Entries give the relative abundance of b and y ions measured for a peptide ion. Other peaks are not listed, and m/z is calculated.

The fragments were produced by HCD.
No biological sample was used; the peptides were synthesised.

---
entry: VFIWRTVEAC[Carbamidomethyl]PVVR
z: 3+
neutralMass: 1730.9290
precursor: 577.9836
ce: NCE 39
peaks:
  175.119: 649  # y1
  235.658: 60  # y4^2+
  247.144: 240  # b2
  274.187: 90  # y2
  360.228: 20  # b3
  373.256: 50  # y3
  470.309: 420  # y4
  593.822: 120  # y10^2+
  630.339: 120  # y5
  686.861: 529  # y11^2+
  701.376: 160  # y6
  743.403: 999  # y12^2+
  816.938: 420  # y13^2+
  830.419: 140  # y7
  929.487: 70  # y8
  1030.535: 140  # y9
  1031.567: 110  # b8
  1102.604: 20  # b9

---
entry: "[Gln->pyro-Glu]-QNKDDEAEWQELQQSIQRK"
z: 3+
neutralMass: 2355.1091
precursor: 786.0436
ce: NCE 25
peaks:
  147.113: 180  # y1
  226.082: 50  # b2
  303.214: 310  # y2
  316.198: 110  # y5^2+
  354.177: 200  # b3
  380.227: 140  # y6^2+
  431.272: 370  # y3
  444.257: 320  # y7^2+
  457.180: 30  # b8^2+
  469.204: 599  # b4
  500.799: 599  # y8^2+
  544.357: 280  # y4
  550.220: 170  # b9^2+
  565.320: 350  # y9^2+
  584.231: 579  # b5
  614.249: 120  # b10^2+
  629.349: 460  # y10^2+
  631.389: 819  # y5
  678.771: 460  # b11^2+
  713.274: 430  # b6
  722.389: 949  # y11^2+
  735.313: 80  # b12^2+
  759.447: 999  # y6
  784.311: 370  # b7
  822.429: 919  # y13^2+
  863.371: 90  # b14^2+
  886.950: 699  # y14^2+
  887.506: 999  # y7
  906.887: 60  # b15^2+
  913.353: 919  # b8
  944.463: 559  # y15^2+
  1000.590: 340  # y8
  1001.977: 999  # y16^2+
  1066.024: 40  # y17^2+
  1099.433: 260  # b9
  1105.509: 110  # b18^2+
  1129.632: 310  # y9
  1227.491: 130  # b10
  1257.691: 90  # y10
  1356.534: 340  # b11
  1469.618: 130  # b12
  1597.677: 60  # b13

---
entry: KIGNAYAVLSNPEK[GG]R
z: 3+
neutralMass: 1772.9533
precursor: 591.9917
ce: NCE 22
peaks:
  175.119: 40  # y1
  242.186: 10  # b2
  322.180: 410  # y4^2+
  324.179: 20  # b6^2+
  359.698: 70  # b7^2+
  379.201: 130  # y5^2+
  409.232: 160  # b8^2+
  417.257: 60  # y2
  422.717: 200  # y6^2+
  465.774: 170  # b9^2+
  479.259: 170  # y7^2+
  484.288: 40  # b5
  509.290: 150  # b10^2+
  528.793: 20  # y8^2+
  546.299: 40  # y3
  564.312: 10  # y9^2+
  566.311: 40  # b11^2+
  643.352: 999  # y4
  647.351: 50  # b6
  679.359: 30  # b13^2+
  718.388: 400  # b7
  757.395: 280  # y5
  766.894: 120  # y13^2+
  800.428: 100  # b14^2+
  817.457: 809  # b8
  823.436: 80  # y14^2+
  844.427: 539  # y6
  930.541: 300  # b9
  957.511: 160  # y7
  1017.573: 130  # b10
  1056.580: 20  # y8
  1131.616: 120  # b11

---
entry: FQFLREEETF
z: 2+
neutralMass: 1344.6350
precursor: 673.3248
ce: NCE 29
peaks:
  166.086: 549  # y1
  267.134: 659  # y2
  276.134: 849  # b2
  423.203: 130  # b3
  540.261: 60  # b8^2+
  590.785: 50  # b9^2+
  692.388: 70  # b5
  810.363: 140  # y6
  821.430: 120  # b6
  923.447: 300  # y7
  950.473: 180  # b7
  1070.515: 999  # y8
  1079.516: 579  # b8
  1180.563: 160  # b9
  1198.574: 50  # y9

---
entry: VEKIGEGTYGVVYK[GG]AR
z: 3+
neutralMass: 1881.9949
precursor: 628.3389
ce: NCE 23
peaks:
  175.119: 70  # y1
  229.118: 130  # b2
  246.156: 130  # y2
  326.182: 170  # y4^2+
  357.213: 60  # b3
  375.716: 230  # y5^2+
  407.719: 10  # b8^2+
  425.251: 50  # y6^2+
  453.761: 70  # y7^2+
  470.297: 50  # b4
  488.294: 280  # y3
  517.761: 90  # b10^2+
  527.319: 20  # b5
  535.293: 50  # y8^2+
  567.295: 140  # b11^2+
  585.817: 10  # y9^2+
  614.328: 30  # y10^2+
  616.830: 90  # b12^2+
  651.357: 999  # y4
  656.361: 40  # b6
  698.361: 30  # b13^2+
  707.360: 70  # y12^2+
  713.383: 20  # b7
  750.426: 709  # y5
  763.902: 70  # y13^2+
  814.430: 90  # b8
  819.430: 40  # b14^2+
  827.949: 200  # y14^2+
  849.494: 90  # y6
  892.471: 60  # y15^2+
  906.516: 210  # y7
  977.494: 50  # b9
  1034.515: 180  # b10
  1069.579: 30  # y8
  1133.584: 160  # b11
  1232.652: 40  # b12

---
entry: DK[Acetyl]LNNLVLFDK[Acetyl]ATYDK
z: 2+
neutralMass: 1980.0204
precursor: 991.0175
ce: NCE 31
peaks:
  147.113: 50  # y1
  262.140: 160  # y2
  286.140: 989  # b2
  399.224: 380  # b3
  425.203: 160  # y3
  513.267: 90  # b4
  526.251: 330  # y4
  597.288: 240  # y5
  627.310: 160  # b5
  740.394: 300  # b6
  767.393: 270  # y6
  839.462: 50  # b7
  882.420: 390  # y7
  1029.489: 460  # y8
  1142.573: 999  # y9
  1241.641: 779  # y10
  1354.725: 200  # y11
  1468.768: 160  # y12
  1582.811: 190  # y13

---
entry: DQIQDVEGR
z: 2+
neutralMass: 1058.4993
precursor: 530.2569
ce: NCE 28
peaks:
  175.119: 10  # y1
  232.140: 120  # y2
  244.093: 999  # b2
  352.172: 30  # y6^2+
  357.177: 170  # b3
  361.183: 130  # y3
  408.714: 70  # y7^2+
  460.251: 140  # y4
  485.235: 10  # b4
  575.278: 430  # y5
  600.262: 20  # b5
  703.337: 839  # y6
  816.421: 679  # y7

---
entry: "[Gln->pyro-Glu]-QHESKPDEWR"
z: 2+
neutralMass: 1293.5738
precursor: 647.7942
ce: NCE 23
peaks:
  175.119: 80  # y1
  249.098: 160  # b2
  361.198: 290  # y2
  378.141: 400  # b3
  465.173: 260  # b4
  490.241: 180  # y3
  523.749: 50  # y8^2+
  593.268: 529  # b5
  702.321: 999  # y5
  805.348: 190  # b7
  830.416: 100  # y6
  917.448: 330  # y7
  934.390: 220  # b8
  1046.490: 110  # y8